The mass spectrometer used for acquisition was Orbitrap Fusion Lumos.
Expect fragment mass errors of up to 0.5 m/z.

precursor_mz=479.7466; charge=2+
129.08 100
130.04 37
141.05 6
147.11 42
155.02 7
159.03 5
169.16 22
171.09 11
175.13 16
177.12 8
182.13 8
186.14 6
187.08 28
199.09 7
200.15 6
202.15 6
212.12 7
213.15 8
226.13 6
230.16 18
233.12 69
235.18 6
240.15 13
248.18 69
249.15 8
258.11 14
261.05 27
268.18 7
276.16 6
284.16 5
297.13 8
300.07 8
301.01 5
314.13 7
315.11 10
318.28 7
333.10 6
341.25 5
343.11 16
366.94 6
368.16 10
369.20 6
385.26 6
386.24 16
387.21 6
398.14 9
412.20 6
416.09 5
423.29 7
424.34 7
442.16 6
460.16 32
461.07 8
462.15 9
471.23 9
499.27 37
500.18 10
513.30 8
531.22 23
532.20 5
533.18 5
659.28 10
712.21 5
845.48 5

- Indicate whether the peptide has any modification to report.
  Yes. To report: acetylation on the N-terminus.

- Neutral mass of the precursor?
  From (m/z − 1.00728) × 2 we get 957.479 Da.

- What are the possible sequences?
  [+42.0106]-AGEKAPDTK
Match confidence: very strong

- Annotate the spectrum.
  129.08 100 y1-H2O
130.04 37 n/a
141.05 6 n/a
147.11 42 y1
155.02 7 n/a
159.03 5 n/a
169.16 22 n/a
171.09 11 b2
175.13 16 n/a
177.12 8 n/a
182.13 8 n/a
186.14 6 n/a
187.08 28 n/a
199.09 7 n/a
200.15 6 n/a
202.15 6 n/a
212.12 7 n/a
213.15 8 n/a
226.13 6 n/a
230.16 18 y2-H2O
233.12 69 n/a
235.18 6 n/a
240.15 13 n/a
248.18 69 y2
249.15 8 n/a
258.11 14 n/a
261.05 27 n/a
268.18 7 n/a
276.16 6 n/a
284.16 5 n/a
297.13 8 n/a
300.07 8 b3
301.01 5 n/a
314.13 7 n/a
315.11 10 n/a
318.28 7 n/a
333.10 6 n/a
341.25 5 n/a
343.11 16 n/a
366.94 6 n/a
368.16 10 n/a
369.20 6 n/a
385.26 6 n/a
386.24 16 n/a
387.21 6 n/a
398.14 9 n/a
412.20 6 n/a
416.09 5 n/a
423.29 7 y8++
424.34 7 n/a
442.16 6 y4-H2O
460.16 32 y4
461.07 8 y4 isotope
462.15 9 n/a
471.23 9 n/a
499.27 37 b5
500.18 10 b5 isotope
513.30 8 y5-H2O
531.22 23 y5
532.20 5 y5 isotope
533.18 5 n/a
659.28 10 y6
712.21 5 n/a
845.48 5 y8

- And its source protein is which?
  Large ribosomal subunit protein eL6 (Rpl6, P47911), residues 2 to 10.